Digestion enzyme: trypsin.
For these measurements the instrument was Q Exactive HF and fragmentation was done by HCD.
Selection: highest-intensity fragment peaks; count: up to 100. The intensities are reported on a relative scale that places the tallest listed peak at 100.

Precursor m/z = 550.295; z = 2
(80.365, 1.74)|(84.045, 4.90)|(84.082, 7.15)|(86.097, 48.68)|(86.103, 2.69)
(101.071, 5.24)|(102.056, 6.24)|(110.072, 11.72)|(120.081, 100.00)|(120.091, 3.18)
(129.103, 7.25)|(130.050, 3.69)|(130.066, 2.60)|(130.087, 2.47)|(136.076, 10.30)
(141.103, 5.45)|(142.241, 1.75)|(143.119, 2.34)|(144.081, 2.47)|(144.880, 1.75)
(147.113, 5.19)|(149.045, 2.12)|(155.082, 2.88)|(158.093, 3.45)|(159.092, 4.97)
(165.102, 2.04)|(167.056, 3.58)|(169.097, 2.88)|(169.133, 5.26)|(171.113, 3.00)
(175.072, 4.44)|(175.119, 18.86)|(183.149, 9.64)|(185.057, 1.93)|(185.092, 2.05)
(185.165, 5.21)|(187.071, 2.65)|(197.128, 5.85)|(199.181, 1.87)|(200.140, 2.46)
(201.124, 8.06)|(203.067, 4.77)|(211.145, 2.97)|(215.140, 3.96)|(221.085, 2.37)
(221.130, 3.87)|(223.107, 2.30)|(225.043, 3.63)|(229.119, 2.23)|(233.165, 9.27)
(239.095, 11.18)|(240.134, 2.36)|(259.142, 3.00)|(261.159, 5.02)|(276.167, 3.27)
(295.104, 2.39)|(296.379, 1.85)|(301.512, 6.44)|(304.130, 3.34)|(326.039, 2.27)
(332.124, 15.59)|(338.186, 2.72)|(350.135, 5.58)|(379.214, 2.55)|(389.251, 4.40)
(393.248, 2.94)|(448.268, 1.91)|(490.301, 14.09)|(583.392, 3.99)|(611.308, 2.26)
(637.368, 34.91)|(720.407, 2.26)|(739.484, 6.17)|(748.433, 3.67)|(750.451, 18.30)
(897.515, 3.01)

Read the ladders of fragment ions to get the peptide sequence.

The uncharged mass of the precursor at m/z 550.295 (2+) is 1098.575 Da.

Stepping through the y ions from the C-terminus, beginning from water plus a proton (19.018):
y1 175.119: +156.101 = R
y2 276.167: +101.048 = T
y3 389.251: +113.084 = L/I
y4 490.301: +101.050 = T
y5 637.368: +147.067 = F
y6 750.451: +113.083 = L/I
y7 897.515: +147.064 = F
Step from the final y ion to the whole peptide (MH+): 202.07 = a gap that could be A + M, or D + S

For the b series, read from the N-terminus and start from a proton (1.007):
b2 203.067: +202.060 = a gap that could be A + M, or D + S
b3 350.135: +147.068 = F

These singly charged ions give only part of the sequence: <gap 202.060>FLFTLTR. Read L as L or I.

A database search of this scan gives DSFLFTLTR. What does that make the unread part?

202.060 Da is DS, whose residues add up to 202.059.
Whole peptide: calculated 1098.571 Da, measured 1098.575.

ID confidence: confident, 99%
Fragment ions:
86.097	Imm-L/I
120.081	Imm-F
158.093	y1-NH3
175.072	a2
175.119	y1
185.057	b2-H2O
197.128	internal TL-H2O
203.067	b2
215.140	internal TL
233.165	internal FL-CO
259.142	y2-NH3
261.159	internal FL
276.167	y2
332.124	b3-H2O
350.135	b3
389.251	y3
490.301	y4
637.368	y5
750.451	y6
897.515	y7